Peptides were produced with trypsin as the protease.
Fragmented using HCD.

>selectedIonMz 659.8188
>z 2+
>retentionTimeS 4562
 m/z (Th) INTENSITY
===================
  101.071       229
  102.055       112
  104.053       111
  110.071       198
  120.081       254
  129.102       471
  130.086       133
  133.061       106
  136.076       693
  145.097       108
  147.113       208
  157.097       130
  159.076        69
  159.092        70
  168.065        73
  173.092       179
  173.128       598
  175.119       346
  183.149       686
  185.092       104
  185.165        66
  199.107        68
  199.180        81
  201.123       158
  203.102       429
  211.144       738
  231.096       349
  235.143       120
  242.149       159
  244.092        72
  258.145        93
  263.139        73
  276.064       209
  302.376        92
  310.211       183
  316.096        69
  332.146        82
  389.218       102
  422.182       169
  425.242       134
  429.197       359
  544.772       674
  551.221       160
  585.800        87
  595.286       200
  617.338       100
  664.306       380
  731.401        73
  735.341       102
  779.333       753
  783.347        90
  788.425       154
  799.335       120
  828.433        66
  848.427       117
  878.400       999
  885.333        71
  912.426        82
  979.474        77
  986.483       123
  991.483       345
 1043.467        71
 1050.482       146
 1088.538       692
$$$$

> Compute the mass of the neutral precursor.
A neutral mass of 1317.623 Da follows from (m/z − 1.00728) × 2.

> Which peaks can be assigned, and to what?
y(1) +R (175.119), y(3) +SC[Carbamidomethyl] (422.182), y(4) +E (551.221), y(5) +L (664.306), y(6) +D (779.333), y(7) +V (878.400), y(8) +L (991.483), y(9) +P (1088.538), y(9)++ (544.772), b(2) +TE (231.096), a(2) (203.102), int. PLV (310.211), int. PLVD (425.242), imm E (102.055)

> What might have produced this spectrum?
TEPLVDLESC[Carbamidomethyl]R (99%)

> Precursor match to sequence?
The m/z should be 659.8190 in theory, so the error is -0.3 ppm.

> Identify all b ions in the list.
b2.

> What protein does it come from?
Protein unc-80 homolog (Unc80, Q8BLN6, Mus musculus), residues 1369 to 1379 (shared; other genes: 1).